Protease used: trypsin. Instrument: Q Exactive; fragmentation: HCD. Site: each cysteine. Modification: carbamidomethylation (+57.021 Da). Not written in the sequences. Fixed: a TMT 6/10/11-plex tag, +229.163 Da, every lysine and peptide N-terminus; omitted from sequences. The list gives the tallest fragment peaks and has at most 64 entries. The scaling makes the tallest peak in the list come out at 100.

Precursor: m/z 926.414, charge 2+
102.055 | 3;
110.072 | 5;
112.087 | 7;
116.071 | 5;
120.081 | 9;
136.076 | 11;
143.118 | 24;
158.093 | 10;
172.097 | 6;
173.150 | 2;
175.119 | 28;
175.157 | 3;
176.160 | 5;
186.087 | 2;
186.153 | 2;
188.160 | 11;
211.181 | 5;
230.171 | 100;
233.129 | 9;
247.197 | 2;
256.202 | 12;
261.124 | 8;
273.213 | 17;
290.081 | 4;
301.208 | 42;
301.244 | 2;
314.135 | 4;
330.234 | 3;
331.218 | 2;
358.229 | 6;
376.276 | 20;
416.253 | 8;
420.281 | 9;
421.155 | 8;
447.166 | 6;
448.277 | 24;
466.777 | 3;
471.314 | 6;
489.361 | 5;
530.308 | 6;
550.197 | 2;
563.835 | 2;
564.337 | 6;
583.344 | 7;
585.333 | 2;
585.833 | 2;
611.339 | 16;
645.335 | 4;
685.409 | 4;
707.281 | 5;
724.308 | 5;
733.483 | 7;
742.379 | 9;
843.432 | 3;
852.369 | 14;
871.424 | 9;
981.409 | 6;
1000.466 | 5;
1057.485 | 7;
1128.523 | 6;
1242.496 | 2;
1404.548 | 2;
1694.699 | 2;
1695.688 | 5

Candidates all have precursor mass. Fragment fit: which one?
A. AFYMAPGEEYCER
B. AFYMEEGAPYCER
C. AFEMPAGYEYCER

Option B.

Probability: 99%
Fragment ions:
- 102.055: imm E
- 112.087: imm R-NH3
- 120.081: imm F
- 136.076: imm Y
- 158.093: y1-NH3
- 175.119: y1
- 230.171: cleaved tag
- 233.129: internal PY-CO
- 261.124: internal PY
- 273.213: a1
- 290.081: internal CE
- 301.208: b1
- 420.281: a2
- 421.155: internal PYC
- 447.166: y3-NH3
- 448.277: b2
- 550.197: internal PYCE
- 583.344: a3
- 611.339: b3
- 707.281: y5-NH3
- 724.308: y5
- 742.379: b4
- 843.432: a5
- 852.369: y7
- 871.424: b5
- 981.409: y8
- 1000.466: b6
- 1057.485: b7
- 1128.523: b8
- 1404.548: y11